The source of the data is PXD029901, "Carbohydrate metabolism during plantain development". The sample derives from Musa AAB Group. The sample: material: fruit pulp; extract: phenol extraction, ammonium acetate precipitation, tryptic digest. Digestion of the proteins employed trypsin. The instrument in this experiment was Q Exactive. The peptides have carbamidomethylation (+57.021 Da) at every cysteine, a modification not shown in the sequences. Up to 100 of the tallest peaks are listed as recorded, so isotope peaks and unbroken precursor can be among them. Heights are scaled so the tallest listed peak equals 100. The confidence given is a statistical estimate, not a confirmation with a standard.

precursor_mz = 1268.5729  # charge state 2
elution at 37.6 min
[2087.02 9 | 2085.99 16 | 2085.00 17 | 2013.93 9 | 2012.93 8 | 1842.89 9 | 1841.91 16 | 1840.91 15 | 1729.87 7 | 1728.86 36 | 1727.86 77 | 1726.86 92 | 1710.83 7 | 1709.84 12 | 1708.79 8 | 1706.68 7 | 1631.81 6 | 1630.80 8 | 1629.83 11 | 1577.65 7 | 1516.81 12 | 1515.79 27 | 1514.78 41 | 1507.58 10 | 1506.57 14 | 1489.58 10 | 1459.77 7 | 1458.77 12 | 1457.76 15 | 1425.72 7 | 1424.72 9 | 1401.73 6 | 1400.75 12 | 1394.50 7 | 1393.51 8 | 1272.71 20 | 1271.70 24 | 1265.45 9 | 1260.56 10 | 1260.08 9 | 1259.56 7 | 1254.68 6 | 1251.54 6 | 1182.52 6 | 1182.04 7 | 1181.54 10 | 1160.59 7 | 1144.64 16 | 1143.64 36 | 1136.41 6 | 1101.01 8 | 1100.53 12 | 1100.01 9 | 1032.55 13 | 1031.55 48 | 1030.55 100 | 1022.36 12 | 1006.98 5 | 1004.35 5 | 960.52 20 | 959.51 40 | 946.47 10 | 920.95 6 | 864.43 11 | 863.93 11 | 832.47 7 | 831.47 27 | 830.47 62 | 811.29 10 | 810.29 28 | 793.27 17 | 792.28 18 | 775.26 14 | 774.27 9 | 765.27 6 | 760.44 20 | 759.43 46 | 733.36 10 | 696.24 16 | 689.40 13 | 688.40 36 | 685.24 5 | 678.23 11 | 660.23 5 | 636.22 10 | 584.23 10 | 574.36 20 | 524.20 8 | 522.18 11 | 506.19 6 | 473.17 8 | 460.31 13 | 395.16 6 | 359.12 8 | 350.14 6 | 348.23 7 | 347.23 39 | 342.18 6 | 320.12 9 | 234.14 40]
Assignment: SSYGEGDNPDGGEQIAEAANNLLSK 99%
Modified residues: none; Monoisotopic mass: 2535.1361 Da; Error: -1.9 ppm; Precursor neutral mass: 2535.131 Da; Order not shown by the fragments: G6-D7, P9-D10, S24-K25
Ion assignments:
234.14 → y2
320.12 → b3-H2O
342.18 → int. NNL
347.23 → y3
348.23 → y3 isotope
350.14 → int. YGE
359.12 → int. GEGD
395.16 → b4
460.31 → y4
506.19 → b5-H2O
524.20 → b5
574.36 → y5
584.23 → int. PDGGEQ
678.23 → b7-H2O
688.40 → y6
689.40 → y6 isotope
696.24 → b7
759.43 → y7
760.44 → y7 isotope
792.28 → b8-H2O
810.29 → b8
811.29 → b8 isotope
830.47 → y8
831.47 → y8 isotope
832.47 → y8 2nd isotope
863.93 → y17 2+
864.43 → y17 2+ isotope
920.95 → y18 2+
959.51 → y9
960.52 → y9 isotope
1004.35 → b10-H2O
1006.98 → y20 2+
1022.36 → b10
1030.55 → y10
1031.55 → y10 isotope
1032.55 → y10 2nd isotope
1100.01 → y22 2+
1136.41 → b12
1143.64 → y11
1144.64 → y11 isotope
1181.54 → y23 2+
1182.04 → y23 2+ isotope
1254.68 → y12-NH3
1259.56 → prec-H2O 2+
1265.45 → b13
1271.70 → y12
1272.71 → y12 isotope
1393.51 → b14
1394.50 → b14 isotope
1400.75 → y13
1457.76 → y14
1458.77 → y14 isotope
1459.77 → y14 2nd isotope
1489.58 → b15-NH3
1514.78 → y15
1515.79 → y15 isotope
1577.65 → b16
1706.68 → b17
1709.84 → y17-NH3
1710.83 → y17-NH3 isotope
1726.86 → y17
1727.86 → y17 isotope
1728.86 → y17 2nd isotope
1729.87 → y17 3rd isotope
1840.91 → y18
1841.91 → y18 isotope
2012.93 → y20
2013.93 → y20 isotope